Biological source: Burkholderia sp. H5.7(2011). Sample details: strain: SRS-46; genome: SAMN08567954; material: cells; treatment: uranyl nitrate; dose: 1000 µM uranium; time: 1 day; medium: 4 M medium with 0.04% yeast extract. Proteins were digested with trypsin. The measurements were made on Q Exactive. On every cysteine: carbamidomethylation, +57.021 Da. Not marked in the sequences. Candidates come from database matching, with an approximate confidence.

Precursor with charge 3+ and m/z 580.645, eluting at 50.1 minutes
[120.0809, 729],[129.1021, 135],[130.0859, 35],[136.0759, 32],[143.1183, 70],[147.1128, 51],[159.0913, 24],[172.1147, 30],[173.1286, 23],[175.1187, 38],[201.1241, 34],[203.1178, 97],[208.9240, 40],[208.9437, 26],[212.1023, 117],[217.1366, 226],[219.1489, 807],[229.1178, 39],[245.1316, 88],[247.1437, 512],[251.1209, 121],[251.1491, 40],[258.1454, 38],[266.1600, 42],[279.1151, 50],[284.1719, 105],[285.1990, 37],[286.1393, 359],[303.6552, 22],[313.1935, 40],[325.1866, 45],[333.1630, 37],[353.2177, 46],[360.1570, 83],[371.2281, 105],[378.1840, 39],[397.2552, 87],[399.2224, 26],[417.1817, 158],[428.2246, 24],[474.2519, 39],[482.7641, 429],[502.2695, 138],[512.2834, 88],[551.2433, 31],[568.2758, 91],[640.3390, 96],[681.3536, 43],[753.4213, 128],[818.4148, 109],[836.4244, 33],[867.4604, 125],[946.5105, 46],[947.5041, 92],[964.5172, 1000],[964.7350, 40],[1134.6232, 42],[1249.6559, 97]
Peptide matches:
- VFMLDGLPNLQDLHK (0.99)
Mods: none
Formula: C79H126N20O22S
Calculated monoisotopic mass: 1738.9076 Da
Cleavages seen: 12 of 14
Precursor neutral mass: 1738.913 Da
Peak annotations:
m/z 120.0809: F immonium
m/z 129.1021: y1-H2O
m/z 130.0859: y1-NH3
m/z 147.1128: y1
m/z 201.1241: internal LD-CO
m/z 212.1023: internal PN
m/z 217.1366: internal ML-CO
m/z 219.1489: a2
m/z 229.1178: internal LD
m/z 245.1316: internal ML
m/z 247.1437: b2
m/z 251.1209: internal FM-CO
m/z 251.1491: internal LH
m/z 266.1600: y2-H2O
m/z 279.1151: internal FM
m/z 284.1719: y2
m/z 286.1393: internal LDG
m/z 325.1866: internal LPN
m/z 360.1570: internal MLD
m/z 378.1840: b3
m/z 397.2552: y3
m/z 399.2224: internal LDGL
m/z 417.1817: internal MLDG
m/z 474.2519: y8-NH3++
m/z 482.7641: y8++
m/z 512.2834: y4
m/z 568.2758: internal PNLQD
m/z 640.3390: y5
m/z 681.3536: internal PNLQDL
m/z 753.4213: y6
m/z 867.4604: y7
m/z 946.5105: y8-H2O
m/z 947.5041: y8-NH3
m/z 964.5172: y8
m/z 1134.6232: y10
m/z 1249.6559: y11